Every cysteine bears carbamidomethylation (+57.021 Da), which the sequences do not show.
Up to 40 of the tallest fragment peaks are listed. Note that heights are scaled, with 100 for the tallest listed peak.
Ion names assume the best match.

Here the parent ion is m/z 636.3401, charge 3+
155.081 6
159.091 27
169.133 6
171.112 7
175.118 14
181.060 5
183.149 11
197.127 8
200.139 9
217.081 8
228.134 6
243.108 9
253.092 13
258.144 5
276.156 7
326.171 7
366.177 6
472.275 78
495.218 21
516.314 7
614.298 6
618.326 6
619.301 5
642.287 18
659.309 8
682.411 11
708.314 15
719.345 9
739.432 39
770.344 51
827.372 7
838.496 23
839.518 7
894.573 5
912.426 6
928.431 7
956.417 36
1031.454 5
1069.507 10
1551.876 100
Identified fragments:
276.156 y2 +EK
472.275 y4 +PV
682.411 y6 +PI
739.432 y7 +G
838.496 y8 +V
253.092 b2 +DH
366.177 b3 +L
495.218 b4 +E
642.287 b5 +F
770.344 b6 +Q
956.417 b7 +W
1069.507 b8 +L
258.144 y2-H2O
928.431 a7
155.081 internal GP
169.133 internal PV-CO
197.127 internal PV
326.171 internal PVE
159.091 imm. W
Leading candidate: DHLEFQWLVGPIPVEK - 0.99
Modifications: none
Molecular formula: C91H135N21O24
Monoisotopic mass: 1905.9989 Da
Precursor mass error: -0.2 ppm
Explained intensity: 60%
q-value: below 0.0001
Residues the ladder does not order: D1-H2, P11-I12, P13-V14, E15-K16

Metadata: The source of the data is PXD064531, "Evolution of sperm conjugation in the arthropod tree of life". Sample conditions: organism: Cuerna striata; material: spermatostyles (pooled from several males); extract: SDS-PAGE gel slice, in-gel tryptic digest; fraction: gel slice 2. The peptides come from proteins digested with trypsin. The instrument used was Orbitrap Fusion Lumos.